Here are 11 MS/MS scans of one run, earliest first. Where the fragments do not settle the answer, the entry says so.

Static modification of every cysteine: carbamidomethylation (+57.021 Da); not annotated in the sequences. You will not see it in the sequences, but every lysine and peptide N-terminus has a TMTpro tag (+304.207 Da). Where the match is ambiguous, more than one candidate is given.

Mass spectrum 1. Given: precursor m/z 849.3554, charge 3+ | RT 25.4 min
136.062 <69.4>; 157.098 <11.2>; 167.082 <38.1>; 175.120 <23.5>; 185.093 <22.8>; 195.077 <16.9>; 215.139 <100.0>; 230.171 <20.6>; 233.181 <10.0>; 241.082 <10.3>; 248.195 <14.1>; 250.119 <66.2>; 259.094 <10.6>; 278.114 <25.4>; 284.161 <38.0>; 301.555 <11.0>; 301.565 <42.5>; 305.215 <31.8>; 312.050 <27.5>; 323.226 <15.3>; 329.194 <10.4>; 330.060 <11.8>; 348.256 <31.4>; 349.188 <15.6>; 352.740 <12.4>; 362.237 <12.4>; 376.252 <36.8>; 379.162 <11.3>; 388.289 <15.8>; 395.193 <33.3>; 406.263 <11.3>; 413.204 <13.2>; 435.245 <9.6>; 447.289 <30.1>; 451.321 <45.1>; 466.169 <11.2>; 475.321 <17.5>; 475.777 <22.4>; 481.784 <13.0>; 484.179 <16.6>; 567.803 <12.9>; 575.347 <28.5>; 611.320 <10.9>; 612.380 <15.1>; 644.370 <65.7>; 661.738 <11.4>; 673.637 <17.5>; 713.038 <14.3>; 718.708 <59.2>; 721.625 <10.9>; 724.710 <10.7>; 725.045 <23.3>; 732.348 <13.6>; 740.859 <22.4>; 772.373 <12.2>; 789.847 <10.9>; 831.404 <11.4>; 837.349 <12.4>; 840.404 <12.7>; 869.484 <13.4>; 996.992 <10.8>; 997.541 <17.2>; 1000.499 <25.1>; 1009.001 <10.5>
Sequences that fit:
* AAQS[+79.9663]PQQHSSGDPTEEES[+79.9663]PV via the M+1 peak [probable, 90%]
* AAQS[+79.9663]PQQHSSGDPT[+79.9663]EEESPV via the M+1 peak [outside chance, 5%]
The doubt is over which residue is modified.
Explained peaks (first sequence): 215.139 is y2, 376.252 is b1, 447.289 is b2, 575.347 is b3, 789.847 is b12²⁺, 284.161 is y3-H3PO4, 413.204 is y4-H3PO4, 644.370 is b4-H3PO4, 869.484 is b6-H3PO4, 997.541 is b7-H3PO4, 567.803 is b8-H3PO4²⁺, 611.320 is b9-H3PO4²⁺, 740.859 is b12-H3PO4²⁺, 348.256 is a1, 305.215 is intact tag

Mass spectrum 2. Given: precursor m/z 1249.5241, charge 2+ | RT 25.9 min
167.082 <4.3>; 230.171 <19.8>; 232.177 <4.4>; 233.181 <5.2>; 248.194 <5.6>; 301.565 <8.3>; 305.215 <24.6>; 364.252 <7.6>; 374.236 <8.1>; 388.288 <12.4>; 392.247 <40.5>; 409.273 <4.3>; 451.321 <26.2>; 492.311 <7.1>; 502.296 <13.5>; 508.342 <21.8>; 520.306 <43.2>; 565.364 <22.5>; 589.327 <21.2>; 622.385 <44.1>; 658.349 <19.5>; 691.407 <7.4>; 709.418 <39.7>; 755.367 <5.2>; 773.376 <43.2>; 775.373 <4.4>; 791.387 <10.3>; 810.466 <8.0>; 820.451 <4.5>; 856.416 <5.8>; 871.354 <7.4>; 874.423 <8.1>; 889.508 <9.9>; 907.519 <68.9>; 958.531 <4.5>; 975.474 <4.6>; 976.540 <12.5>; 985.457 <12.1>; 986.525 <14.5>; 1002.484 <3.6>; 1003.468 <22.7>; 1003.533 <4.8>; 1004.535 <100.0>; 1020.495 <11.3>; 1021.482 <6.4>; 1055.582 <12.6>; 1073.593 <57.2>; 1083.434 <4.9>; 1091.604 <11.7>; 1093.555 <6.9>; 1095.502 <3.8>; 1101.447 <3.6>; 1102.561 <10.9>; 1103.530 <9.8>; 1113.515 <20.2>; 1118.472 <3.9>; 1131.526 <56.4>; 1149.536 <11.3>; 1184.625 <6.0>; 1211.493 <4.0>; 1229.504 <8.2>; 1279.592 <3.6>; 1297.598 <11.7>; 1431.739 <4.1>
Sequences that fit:
* SQS[+79.9663]SDT[+79.9663]EQPS[+79.9663]PTSGGGK [uncertain, 50%]
* SQS[+79.9663]S[+79.9663]DTEQPS[+79.9663]PTSGGGK [outside chance, 35%]
* SQSS[+79.9663]DT[+79.9663]EQPS[+79.9663]PTSGGGK [outside chance, 10%]
The doubt is over which residue is modified.
Explained peaks (first sequence): 451.321 is y1, 508.342 is y2, 565.364 is y3, 622.385 is y4, 709.418 is y5, 810.466 is y6, 907.519 is y7, 392.247 is b1, 520.306 is b2, 691.407 is y5-H2O, 889.508 is y7-H2O, 976.540 is y8-H3PO4, 1073.593 is y9-H3PO4, 502.296 is b2-H2O, 589.327 is b3-H3PO4, 791.387 is b5-H3PO4, 871.354 is b5-H2O, 1101.447 is b7-H3PO4, 1229.504 is b8-H3PO4, 364.252 is a1, 492.311 is a2, 305.215 is intact tag

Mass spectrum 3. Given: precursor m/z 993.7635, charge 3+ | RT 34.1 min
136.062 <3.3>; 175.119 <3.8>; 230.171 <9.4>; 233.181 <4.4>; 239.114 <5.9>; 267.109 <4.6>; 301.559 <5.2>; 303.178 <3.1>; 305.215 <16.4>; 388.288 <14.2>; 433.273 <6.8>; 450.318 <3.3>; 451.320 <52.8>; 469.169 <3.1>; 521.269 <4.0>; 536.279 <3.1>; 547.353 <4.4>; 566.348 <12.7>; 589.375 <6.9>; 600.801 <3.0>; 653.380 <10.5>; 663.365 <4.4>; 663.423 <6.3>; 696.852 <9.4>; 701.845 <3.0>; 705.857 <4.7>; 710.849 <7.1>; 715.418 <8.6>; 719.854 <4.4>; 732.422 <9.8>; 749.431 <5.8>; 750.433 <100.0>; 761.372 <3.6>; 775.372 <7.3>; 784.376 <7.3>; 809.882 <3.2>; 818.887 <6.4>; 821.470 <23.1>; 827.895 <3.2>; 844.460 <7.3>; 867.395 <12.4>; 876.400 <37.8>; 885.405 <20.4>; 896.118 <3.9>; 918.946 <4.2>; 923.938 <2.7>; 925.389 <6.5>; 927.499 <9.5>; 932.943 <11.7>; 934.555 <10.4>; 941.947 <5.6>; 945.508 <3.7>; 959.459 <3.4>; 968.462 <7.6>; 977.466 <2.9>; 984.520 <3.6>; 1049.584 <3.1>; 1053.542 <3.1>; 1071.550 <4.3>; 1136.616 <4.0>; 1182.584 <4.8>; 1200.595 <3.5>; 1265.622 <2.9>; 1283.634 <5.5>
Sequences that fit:
* QRGS[+79.9663]ETGS[+79.9663]ET[+79.9663]HESDLAPSDK [favoured, 65%]
* QRGSET[+79.9663]GS[+79.9663]ET[+79.9663]HESDLAPSDK [outside chance, 10%]
* QRGS[+79.9663]ET[+79.9663]GS[+79.9663]ETHESDLAPSDK [outside chance, 5%]
* QRGS[+79.9663]ET[+79.9663]GSET[+79.9663]HESDLAPSDK [outside chance, 5%]
The doubt is over which residue is modified.
Explained peaks (first sequence): 451.320 is y1, 566.348 is y2, 653.380 is y3, 750.433 is y4, 821.470 is y5, 934.555 is y6, 1049.584 is y7, 1136.616 is y8, 433.273 is b1, 589.375 is b2, 732.422 is y4-H2O, 715.418 is b4-H3PO4, 844.460 is b5-H3PO4, 945.508 is b6-H3PO4, 239.114 is internal-HE-CO, 267.109 is internal-HE, 469.169 is internal-HESD, 305.215 is intact tag

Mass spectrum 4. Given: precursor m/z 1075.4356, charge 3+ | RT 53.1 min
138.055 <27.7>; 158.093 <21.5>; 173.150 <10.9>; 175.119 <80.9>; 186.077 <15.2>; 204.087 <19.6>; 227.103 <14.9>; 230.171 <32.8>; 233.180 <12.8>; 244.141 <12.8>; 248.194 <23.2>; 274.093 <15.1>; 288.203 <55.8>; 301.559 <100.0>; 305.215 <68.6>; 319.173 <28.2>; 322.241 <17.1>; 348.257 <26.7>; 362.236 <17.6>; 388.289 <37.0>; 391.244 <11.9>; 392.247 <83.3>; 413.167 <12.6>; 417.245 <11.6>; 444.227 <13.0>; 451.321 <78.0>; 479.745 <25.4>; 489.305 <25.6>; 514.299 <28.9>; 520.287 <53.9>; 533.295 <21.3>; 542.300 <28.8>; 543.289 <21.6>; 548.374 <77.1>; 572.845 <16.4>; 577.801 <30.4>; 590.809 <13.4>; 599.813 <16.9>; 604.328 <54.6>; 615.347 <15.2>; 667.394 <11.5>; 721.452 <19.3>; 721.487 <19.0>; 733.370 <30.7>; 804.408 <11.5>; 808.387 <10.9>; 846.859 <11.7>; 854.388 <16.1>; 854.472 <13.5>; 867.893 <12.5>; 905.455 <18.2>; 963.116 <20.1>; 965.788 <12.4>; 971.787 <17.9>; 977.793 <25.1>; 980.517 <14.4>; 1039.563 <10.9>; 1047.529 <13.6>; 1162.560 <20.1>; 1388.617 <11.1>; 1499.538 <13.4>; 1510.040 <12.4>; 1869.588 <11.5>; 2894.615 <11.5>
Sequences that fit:
* SPDEATAADQESEDDLS[+79.9663]AS[+79.9663]RTS[+79.9663]LER [outside chance, 15%]
* SPDEATAADQES[+79.9663]EDDLSAS[+79.9663]RTS[+79.9663]LER [outside chance, 10%]
* SPDEATAADQESEDDLSAS[+79.9663]RT[+79.9663]S[+79.9663]LER [outside chance, 10%]
* SPDEATAADQES[+79.9663]EDDLS[+79.9663]ASRTS[+79.9663]LER [outside chance, 10%]
The doubt is over which residue is modified.
Explained peaks (first sequence): 175.119 is y1, 417.245 is y3, 392.247 is b1, 489.305 is b2, 604.328 is b3, 733.370 is b4, 804.408 is b5, 905.455 is b6, 1047.529 is b8, 1162.560 is b9, 158.093 is y1-NH3, 413.167 is internal-PDEA, 305.215 is intact tag

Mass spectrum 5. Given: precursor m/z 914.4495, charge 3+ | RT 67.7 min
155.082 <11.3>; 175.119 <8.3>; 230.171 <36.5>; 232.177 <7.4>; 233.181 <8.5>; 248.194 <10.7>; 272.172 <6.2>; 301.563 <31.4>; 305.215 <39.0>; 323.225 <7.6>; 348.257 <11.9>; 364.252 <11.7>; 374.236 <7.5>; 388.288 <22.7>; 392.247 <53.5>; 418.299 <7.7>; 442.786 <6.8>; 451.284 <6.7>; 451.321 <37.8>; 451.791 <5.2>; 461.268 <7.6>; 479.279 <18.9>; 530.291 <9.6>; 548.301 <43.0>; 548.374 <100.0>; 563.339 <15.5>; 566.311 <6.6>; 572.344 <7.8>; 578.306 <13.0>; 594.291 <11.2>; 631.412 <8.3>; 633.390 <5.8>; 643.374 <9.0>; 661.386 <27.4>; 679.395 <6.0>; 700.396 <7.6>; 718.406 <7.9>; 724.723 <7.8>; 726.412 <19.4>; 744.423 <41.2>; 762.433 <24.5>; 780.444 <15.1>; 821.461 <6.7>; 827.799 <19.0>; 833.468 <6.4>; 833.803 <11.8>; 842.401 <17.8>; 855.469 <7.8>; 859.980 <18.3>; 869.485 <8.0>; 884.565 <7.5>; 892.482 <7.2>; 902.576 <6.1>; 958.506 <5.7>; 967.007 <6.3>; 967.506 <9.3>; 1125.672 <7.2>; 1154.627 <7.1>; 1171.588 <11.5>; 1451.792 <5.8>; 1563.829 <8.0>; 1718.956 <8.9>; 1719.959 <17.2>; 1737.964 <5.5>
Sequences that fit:
* SSSLTPGLGGPDS[+79.9663]M[+15.9949]APRT[+79.9663]PK via the M+1 peak [uncertain, 55%]
* SSSLT[+79.9663]PGLGGPDSM[+15.9949]APRT[+79.9663]PK via the M+1 peak [outside chance, 20%]
* SSSLT[+79.9663]PGLGGPDS[+79.9663]M[+15.9949]APRTPK via the M+1 peak [outside chance, 15%]
The doubt is over which residue is modified.
Explained peaks (first sequence): 451.321 is y1, 548.374 is y2, 392.247 is b1, 479.279 is b2, 566.311 is b3, 679.395 is b4, 780.444 is b5, 631.412 is y3-H3PO4, 884.565 is y5-H3PO4, 442.786 is y5-H3PO4²⁺, 461.268 is b2-H2O, 548.301 is b3-H2O, 661.386 is b4-H2O, 762.433 is b5-H2O, 364.252 is a1, 451.284 is a2, 305.215 is intact tag

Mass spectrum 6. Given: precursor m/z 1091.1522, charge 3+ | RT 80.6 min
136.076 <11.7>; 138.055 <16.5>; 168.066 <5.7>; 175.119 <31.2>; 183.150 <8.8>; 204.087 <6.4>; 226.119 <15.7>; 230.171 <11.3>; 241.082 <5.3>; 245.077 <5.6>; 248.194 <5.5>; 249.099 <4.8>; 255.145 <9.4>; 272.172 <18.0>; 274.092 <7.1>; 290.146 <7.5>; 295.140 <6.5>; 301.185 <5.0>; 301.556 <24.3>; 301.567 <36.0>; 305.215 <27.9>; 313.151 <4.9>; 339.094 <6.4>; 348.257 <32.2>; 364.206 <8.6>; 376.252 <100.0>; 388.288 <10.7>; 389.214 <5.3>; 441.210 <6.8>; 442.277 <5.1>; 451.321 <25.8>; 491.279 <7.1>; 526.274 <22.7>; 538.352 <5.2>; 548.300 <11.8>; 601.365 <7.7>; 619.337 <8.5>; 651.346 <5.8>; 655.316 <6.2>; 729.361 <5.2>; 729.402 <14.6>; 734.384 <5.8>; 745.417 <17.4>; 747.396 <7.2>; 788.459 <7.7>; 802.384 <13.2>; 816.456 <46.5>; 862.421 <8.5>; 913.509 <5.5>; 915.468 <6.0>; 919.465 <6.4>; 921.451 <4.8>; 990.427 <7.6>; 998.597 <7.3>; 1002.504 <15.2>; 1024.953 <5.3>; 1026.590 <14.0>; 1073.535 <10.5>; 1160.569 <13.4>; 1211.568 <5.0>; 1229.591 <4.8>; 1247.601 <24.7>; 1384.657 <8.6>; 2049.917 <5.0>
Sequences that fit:
* APQSGAPLPS[+79.9663]S[+79.9663]GN[+0.9840]EQHSSASIFEHVDR via the M+1 peak [uncertain, 50%]
* APQSGAPLPS[+79.9663]S[+79.9663]GNEQHSSASIFEHVDR via the M+2 peak [outside chance, 25%]
* APQSGAPLPS[+79.9663]S[+79.9663]GNEQ[+0.9840]HSSASIFEHVDR via the M+1 peak [outside chance, 20%]
A deamidated peptide is hard to tell from a heavier isotope of the unmodified one.
Explained peaks (first sequence): 175.119 is y1, 290.146 is y2, 389.214 is y3, 526.274 is y4, 655.316 is y5, 802.384 is y6, 915.468 is y7, 1002.504 is y8, 1073.535 is y9, 1160.569 is y10, 1247.601 is y11, 1384.657 is y12, 376.252 is b1, 601.365 is b3, 745.417 is b5, 816.456 is b6, 913.509 is b7, 1026.590 is b8, 1229.591 is y11-H2O, 348.257 is a1, 788.459 is a6, 998.597 is a8, 226.119 is internal-PQ, 245.077 is internal-N[+0.9840]E, 295.140 is internal-PQS-H2O, 313.151 is internal-PQS, 441.210 is internal-PQSGA, 305.215 is intact tag

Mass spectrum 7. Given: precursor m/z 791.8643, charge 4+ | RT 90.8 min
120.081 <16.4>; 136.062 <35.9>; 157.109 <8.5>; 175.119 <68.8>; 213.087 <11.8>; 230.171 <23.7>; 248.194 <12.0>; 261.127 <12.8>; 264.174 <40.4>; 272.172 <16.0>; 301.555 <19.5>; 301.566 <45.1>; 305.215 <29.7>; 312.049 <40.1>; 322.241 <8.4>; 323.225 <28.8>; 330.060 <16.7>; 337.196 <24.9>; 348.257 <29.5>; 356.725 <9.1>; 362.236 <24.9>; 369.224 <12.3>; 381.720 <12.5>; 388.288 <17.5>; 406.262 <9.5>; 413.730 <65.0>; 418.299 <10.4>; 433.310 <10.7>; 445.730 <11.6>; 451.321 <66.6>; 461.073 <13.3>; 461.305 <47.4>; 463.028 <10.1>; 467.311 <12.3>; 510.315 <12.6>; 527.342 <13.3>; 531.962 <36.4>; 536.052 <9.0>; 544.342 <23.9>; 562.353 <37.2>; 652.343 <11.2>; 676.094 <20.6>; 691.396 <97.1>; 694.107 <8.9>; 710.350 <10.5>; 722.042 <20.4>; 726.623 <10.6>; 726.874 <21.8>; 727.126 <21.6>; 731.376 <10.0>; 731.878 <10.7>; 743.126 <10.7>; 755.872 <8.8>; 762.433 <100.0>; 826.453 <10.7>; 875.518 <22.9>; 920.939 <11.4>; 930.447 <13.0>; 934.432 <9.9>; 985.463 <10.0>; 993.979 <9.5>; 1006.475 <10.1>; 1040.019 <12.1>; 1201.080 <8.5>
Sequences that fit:
* GVTEAIQNFS[+79.9663]FRS[+79.9663]QEDM[+15.9949]SEPVRR via the M+1 peak [favoured, 65%]
* GVTEAIQNFSFRS[+79.9663]QEDM[+15.9949]S[+79.9663]EPVRR via the M+1 peak [outside chance, 10%]
* GVTEAIQNFS[+79.9663]FRSQEDM[+15.9949]S[+79.9663]EPVRR via the M+1 peak [outside chance, 10%]
The doubt is over which residue is modified.
Explained peaks (first sequence): 175.119 is y1, 527.342 is y4, 264.174 is y4²⁺, 445.730 is y7²⁺, 362.236 is b1, 461.305 is b2, 562.353 is b3, 691.396 is b4, 762.433 is b5, 875.518 is b6, 157.109 is y1-H2O, 510.315 is y4-NH3, 826.453 is y7-CH4SO, 413.730 is y7-CH4SO²⁺, 544.342 is b3-H2O, 433.310 is a2, 120.081 is immonium F, 305.215 is intact tag

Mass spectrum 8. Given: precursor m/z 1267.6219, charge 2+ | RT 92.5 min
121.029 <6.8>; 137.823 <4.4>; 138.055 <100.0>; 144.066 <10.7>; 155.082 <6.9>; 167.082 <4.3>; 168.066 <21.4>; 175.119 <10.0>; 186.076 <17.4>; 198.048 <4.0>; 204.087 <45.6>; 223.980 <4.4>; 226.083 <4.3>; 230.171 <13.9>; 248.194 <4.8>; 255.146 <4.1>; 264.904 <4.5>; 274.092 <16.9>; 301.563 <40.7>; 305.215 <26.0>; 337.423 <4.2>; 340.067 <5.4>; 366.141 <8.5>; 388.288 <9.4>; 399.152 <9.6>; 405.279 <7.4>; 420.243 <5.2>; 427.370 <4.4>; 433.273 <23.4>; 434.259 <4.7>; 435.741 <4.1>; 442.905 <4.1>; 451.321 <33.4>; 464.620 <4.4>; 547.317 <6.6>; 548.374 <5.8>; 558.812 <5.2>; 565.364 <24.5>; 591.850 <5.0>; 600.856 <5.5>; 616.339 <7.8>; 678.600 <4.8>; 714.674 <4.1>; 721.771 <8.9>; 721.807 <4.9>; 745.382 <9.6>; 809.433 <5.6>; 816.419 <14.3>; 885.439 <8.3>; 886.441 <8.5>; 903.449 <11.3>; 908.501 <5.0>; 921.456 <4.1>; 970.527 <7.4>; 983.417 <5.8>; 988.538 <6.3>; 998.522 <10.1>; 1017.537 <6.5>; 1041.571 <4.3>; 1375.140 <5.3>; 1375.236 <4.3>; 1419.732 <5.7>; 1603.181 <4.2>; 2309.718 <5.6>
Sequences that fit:
* QNS[+79.9663]EASLPGEDIVEDNK via the M+1 peak [secure, 99%]
Explained peaks: 451.321 is y1, 565.364 is y2, 809.433 is y4, 908.501 is y5, 1419.732 is y10, 433.273 is b1, 547.317 is b2, 616.339 is b3-H3PO4, 745.382 is b4-H3PO4, 816.419 is b5-H3PO4, 903.449 is b6-H3PO4, 983.417 is b6-H2O, 405.279 is a1, 399.152 is internal-PGED, 305.215 is intact tag

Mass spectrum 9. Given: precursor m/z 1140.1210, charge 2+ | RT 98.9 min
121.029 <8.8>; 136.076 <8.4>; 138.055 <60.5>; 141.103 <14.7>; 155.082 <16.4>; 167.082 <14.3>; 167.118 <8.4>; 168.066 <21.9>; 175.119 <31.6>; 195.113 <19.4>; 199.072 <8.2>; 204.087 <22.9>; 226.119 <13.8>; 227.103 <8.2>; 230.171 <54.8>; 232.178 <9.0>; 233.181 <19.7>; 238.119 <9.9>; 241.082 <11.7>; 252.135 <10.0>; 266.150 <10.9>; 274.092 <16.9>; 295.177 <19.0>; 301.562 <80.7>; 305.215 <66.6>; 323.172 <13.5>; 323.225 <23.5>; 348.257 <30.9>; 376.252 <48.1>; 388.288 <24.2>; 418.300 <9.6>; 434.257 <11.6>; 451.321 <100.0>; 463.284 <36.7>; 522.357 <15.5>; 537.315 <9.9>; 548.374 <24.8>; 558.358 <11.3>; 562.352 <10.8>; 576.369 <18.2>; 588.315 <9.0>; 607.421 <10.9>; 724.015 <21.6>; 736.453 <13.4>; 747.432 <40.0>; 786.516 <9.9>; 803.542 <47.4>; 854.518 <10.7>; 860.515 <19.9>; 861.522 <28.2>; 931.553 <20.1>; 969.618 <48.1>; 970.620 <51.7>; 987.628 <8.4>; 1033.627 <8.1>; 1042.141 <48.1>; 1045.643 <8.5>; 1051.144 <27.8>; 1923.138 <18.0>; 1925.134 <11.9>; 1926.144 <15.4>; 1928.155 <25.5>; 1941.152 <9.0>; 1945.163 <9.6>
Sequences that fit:
* ASIGNIALS[+79.9663]PS[+79.9663]PVRK via the M+1 peak [secure, 99%]
Explained peaks: 451.321 is y1, 607.421 is y2, 803.542 is y4, 376.252 is b1, 463.284 is b2, 576.369 is b3, 747.432 is b5, 860.515 is b6, 931.553 is b7, 786.516 is y4-NH3, 969.618 is y6-H3PO4, 558.358 is b3-H2O, 348.257 is a1, 548.374 is a3, 305.215 is intact tag, 861.522 is b6 iso1, 970.620 is y6-H3PO4 iso1

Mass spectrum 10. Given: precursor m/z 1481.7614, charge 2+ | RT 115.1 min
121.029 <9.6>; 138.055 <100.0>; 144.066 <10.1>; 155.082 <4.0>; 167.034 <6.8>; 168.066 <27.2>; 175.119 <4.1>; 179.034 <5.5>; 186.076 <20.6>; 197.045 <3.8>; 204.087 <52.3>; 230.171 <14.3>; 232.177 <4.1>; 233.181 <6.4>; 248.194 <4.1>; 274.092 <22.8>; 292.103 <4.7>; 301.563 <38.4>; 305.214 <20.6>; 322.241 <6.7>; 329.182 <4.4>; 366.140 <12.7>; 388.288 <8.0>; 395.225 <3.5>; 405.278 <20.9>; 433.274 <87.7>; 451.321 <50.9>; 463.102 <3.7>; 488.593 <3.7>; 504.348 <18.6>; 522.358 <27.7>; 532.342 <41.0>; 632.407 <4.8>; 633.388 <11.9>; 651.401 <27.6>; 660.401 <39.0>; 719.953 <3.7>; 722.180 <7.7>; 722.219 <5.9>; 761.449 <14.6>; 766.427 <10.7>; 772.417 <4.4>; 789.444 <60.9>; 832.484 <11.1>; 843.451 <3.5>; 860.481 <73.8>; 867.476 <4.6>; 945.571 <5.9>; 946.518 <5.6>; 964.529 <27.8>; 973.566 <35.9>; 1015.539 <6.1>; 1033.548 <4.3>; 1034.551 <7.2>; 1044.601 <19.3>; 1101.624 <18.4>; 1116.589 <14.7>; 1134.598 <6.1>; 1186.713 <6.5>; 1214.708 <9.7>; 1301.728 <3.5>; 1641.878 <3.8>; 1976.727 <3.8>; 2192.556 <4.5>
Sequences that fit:
* QVQEAIAGISSAAQATS[+79.9663]PTDEAK via the M+1 peak [probable, 95%]
Explained peaks: 451.321 is y1, 522.358 is y2, 651.401 is y3, 766.427 is y4, 867.476 is y5, 964.529 is y6, 433.274 is b1, 532.342 is b2, 660.401 is b3, 789.444 is b4, 860.481 is b5, 973.566 is b6, 1044.601 is b7, 1101.624 is b8, 1214.708 is b9, 633.388 is y3-H2O, 946.518 is y6-H2O, 1033.548 is y7-H3PO4, 1134.598 is y8-H3PO4, 772.417 is b4-NH3, 843.451 is b5-NH3, 1641.878 is b14-NH3, 405.278 is a1, 504.348 is a2, 632.407 is a3, 761.449 is a4, 832.484 is a5, 945.571 is a6, 1186.713 is a9, 329.182 is internal-AGIS, 305.214 is intact tag, 1034.551 is y7-H3PO4 iso1

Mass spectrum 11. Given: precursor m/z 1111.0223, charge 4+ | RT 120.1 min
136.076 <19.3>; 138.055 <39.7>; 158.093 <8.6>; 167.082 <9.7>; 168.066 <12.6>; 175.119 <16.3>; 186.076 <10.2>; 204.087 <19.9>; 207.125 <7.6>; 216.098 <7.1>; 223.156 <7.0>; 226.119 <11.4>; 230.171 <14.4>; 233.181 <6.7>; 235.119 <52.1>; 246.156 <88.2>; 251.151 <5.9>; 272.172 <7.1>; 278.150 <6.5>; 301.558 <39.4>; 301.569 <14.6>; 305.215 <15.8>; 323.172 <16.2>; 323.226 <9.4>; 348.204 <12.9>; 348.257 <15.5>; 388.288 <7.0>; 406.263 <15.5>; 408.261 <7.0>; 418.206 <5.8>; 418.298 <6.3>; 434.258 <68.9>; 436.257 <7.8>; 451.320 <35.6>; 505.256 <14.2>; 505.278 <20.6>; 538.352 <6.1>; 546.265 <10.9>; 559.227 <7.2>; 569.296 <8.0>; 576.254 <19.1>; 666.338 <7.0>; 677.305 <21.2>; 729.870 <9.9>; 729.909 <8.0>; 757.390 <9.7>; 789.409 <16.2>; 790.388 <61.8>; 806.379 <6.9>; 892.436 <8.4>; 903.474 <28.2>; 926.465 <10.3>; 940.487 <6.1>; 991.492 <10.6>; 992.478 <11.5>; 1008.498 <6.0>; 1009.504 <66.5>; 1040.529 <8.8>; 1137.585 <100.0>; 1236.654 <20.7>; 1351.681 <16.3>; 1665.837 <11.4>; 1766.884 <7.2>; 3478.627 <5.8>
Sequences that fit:
* EPSGNHT[+79.9663]PPQLS[+79.9663]PSLSQSTYTTGGSLDVPHIIMQGDAR via the M+1 peak [probable, 85%]
Explained peaks: 175.119 is y1, 246.156 is y2, 418.206 is y4, 546.265 is y5, 677.305 is y6, 790.388 is y7, 903.474 is y8, 1040.529 is y9, 1137.585 is y10, 569.296 is y10²⁺, 1236.654 is y11, 1351.681 is y12, 1665.837 is y16, 1766.884 is y17, 434.258 is b1, 789.409 is b5, 926.465 is b6, 158.093 is y1-NH3, 1009.504 is b7-H3PO4, 505.256 is b7-H3PO4²⁺, 666.338 is b10-H3PO4²⁺, 806.379 is b12-H3PO4²⁺, 406.263 is a1, 207.125 is internal-PH-CO, 216.098 is internal-SQ, 223.156 is internal-HI-CO, 226.119 is internal-PQ, 235.119 is internal-PH, 251.151 is internal-HI, 323.172 is internal-PPQ, 348.204 is internal-PHI, 436.257 is internal-PPQL, 136.076 is immonium Y, 305.215 is intact tag

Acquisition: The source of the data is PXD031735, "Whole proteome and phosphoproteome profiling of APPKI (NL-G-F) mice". The sample comes from Mus musculus. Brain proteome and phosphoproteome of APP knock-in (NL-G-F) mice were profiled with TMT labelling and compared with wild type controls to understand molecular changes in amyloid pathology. Sample details: material: brain. Enzyme used for proteolysis: trypsin. Note that the data were acquired on Q Exactive HF with HCD fragmentation.